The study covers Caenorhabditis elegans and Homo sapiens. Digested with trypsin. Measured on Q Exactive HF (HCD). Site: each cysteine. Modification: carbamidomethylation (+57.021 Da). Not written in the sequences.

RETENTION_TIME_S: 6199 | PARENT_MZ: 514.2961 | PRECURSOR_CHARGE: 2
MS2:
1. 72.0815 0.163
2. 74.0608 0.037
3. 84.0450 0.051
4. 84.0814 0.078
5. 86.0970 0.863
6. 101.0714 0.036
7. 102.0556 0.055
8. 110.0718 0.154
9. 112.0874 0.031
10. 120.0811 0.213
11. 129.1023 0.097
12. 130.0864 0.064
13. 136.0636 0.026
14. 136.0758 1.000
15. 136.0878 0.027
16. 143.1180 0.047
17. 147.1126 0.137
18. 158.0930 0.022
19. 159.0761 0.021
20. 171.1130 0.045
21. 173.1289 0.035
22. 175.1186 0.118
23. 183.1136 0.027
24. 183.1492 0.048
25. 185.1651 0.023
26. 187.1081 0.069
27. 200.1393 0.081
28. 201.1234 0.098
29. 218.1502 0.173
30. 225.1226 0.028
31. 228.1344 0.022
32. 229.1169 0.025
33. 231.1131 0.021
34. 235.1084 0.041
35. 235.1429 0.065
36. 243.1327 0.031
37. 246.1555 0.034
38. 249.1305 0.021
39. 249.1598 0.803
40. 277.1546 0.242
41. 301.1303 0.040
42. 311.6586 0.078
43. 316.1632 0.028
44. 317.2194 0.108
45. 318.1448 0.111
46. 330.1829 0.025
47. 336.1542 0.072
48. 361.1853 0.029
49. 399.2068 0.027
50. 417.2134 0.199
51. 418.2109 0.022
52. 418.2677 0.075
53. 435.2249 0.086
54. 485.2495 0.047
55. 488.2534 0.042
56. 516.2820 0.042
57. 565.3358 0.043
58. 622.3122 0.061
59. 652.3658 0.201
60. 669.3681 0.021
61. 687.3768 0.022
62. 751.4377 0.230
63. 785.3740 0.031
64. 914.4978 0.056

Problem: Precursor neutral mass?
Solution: 1026.578 Da, i.e. (m/z − 1.00728) × 2.

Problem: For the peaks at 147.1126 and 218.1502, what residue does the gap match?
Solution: The gap is 71.0376, which matches alanine (A), residue mass 71.0371.

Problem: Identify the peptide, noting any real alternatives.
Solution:
- LYVSFTVAK (99%)

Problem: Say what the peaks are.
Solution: 72.0815 is immonium V; 74.0608 is immonium T; 84.0814 is immonium K-NH3; 86.0970 is immonium L/I; 120.0811 is immonium F; 129.1023 is y1-H2O; 130.0864 is y1-NH3; 136.0758 is immonium Y; 143.1180 is int VA-CO; 147.1126 is y1; 171.1130 is int VA; 187.1081 is int VS; 200.1393 is y2-H2O; 201.1234 is y2-NH3; 218.1502 is y2; 235.1084 is int SF; 249.1598 is a2; 277.1546 is b2; 317.2194 is y3; 318.1448 is int SFT-H2O; 336.1542 is int SFT; 418.2677 is y4; 435.2249 is int VSFT; 565.3358 is y5; 652.3658 is y6; 751.4377 is y7; 914.4978 is y8

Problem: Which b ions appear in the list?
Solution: b2.